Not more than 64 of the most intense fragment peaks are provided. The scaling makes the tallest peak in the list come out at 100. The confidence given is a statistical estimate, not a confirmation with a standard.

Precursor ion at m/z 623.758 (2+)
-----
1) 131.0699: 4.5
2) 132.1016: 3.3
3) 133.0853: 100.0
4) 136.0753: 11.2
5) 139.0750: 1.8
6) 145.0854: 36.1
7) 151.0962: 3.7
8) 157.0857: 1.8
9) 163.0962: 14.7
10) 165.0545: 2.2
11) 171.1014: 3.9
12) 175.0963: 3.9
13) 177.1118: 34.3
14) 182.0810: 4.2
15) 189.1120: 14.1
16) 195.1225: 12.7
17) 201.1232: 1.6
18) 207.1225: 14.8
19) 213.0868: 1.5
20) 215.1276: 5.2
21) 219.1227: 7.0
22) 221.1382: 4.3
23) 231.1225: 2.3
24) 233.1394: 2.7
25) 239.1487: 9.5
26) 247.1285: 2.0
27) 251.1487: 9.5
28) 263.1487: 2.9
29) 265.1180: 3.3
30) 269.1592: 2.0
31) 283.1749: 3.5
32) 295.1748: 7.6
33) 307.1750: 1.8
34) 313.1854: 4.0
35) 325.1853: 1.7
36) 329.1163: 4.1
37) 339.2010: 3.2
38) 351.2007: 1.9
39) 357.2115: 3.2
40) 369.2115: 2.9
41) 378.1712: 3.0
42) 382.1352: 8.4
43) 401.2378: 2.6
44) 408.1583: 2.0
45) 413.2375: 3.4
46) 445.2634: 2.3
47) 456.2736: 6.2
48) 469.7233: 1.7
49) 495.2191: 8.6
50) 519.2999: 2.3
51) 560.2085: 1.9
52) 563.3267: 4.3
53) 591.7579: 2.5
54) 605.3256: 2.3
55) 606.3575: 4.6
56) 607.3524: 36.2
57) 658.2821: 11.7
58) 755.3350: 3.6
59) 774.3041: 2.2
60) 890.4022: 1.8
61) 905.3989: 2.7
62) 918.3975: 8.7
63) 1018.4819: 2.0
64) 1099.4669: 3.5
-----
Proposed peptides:
1. DEHIYPYM(ox)Y - 90%
Chemical formula: C58H75N11O18S; Calculated mass: 1245.5012 Da; Backbone bonds with an ion: 6 of 8; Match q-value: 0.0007; Source protein: Menin (MEN1, O00255); Position in protein: 315-323; Observed mass: 1245.501 Da; Residues the ladder does not order: D1-H3
Ions assigned: {"Imm-Y": 136.08, "y(1)": 182.08, "y(2)-CH4SO": 265.12, "y(2)": 329.12, "b(6)(2+)": 378.17, "b(3)": 382.14, "b(4)": 495.22, "prec-CH4SO(2+)": 591.76, "b(5)": 658.28, "b(6)": 755.34, "a(7)": 890.40, "b(7)": 918.40}

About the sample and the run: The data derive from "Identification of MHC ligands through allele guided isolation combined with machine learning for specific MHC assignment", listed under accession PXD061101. Sample source (organism): Homo sapiens. Recorded for this sample: strain: LP-1; material: cell line MHC class I immunopeptides; extract: 50% acetonitrile C18 elution. Sample preparation did not include digestion with a protease. MS instrument: Q Exactive | fragmentation: HCD.